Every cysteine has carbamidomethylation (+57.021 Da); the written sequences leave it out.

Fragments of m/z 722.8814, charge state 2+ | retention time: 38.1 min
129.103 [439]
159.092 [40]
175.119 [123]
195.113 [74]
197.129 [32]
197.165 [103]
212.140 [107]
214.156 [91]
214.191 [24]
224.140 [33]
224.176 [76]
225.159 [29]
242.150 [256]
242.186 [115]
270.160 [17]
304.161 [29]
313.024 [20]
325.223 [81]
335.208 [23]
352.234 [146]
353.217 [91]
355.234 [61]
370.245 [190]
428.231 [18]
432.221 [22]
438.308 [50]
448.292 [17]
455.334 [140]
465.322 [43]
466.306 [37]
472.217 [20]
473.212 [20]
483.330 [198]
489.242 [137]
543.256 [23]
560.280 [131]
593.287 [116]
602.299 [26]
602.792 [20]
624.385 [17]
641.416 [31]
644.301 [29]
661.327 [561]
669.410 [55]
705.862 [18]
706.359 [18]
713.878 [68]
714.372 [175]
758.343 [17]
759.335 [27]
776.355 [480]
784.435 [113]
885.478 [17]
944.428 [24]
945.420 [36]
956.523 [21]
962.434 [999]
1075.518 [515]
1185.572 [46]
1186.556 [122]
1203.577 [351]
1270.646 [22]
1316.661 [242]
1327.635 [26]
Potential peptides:
- KLQLWDTAGQER (0.40)
- KLQIWDTAGQER (0.40)
- KIQLWDTAGQER (0.15)
Leucine and isoleucine cannot be told apart here.
Observed mass: 1443.748 Da
Annotation for the first candidate:
m/z 159.092: imm W
m/z 175.119: y1
m/z 214.156: internal LQ-28
m/z 214.191: a2
m/z 224.176: b2-18
m/z 225.159: b2-17
m/z 242.150: internal LQ
m/z 242.186: b2
m/z 304.161: y2
m/z 352.234: b3-18
m/z 353.217: b3-17
m/z 355.234: internal LQL
m/z 370.245: b3
m/z 428.231: internal QLW
m/z 432.221: y3
m/z 455.334: a4
m/z 465.322: b4-18
m/z 466.306: b4-17
m/z 472.217: y4-17
m/z 473.212: y8-17^2
m/z 483.330: b4
m/z 489.242: y4
m/z 543.256: y5-17
m/z 560.280: y5
m/z 593.287: y10-18^2
m/z 641.416: a5
m/z 644.301: y6-17
m/z 661.327: y6
m/z 669.410: b5
m/z 713.878: precursor-18^2
m/z 714.372: precursor-17^2
m/z 758.343: y7-18
m/z 759.335: y7-17
m/z 776.355: y7
m/z 784.435: b6
m/z 885.478: b7
m/z 944.428: y8-18
m/z 956.523: b8
m/z 962.434: y8
m/z 1075.518: y9
m/z 1185.572: y10-18
m/z 1186.556: y10-17
m/z 1203.577: y10
m/z 1270.646: b11
m/z 1316.661: y11

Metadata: The sample was prepared from Homo sapiens. Note that fragmentation was by HCD.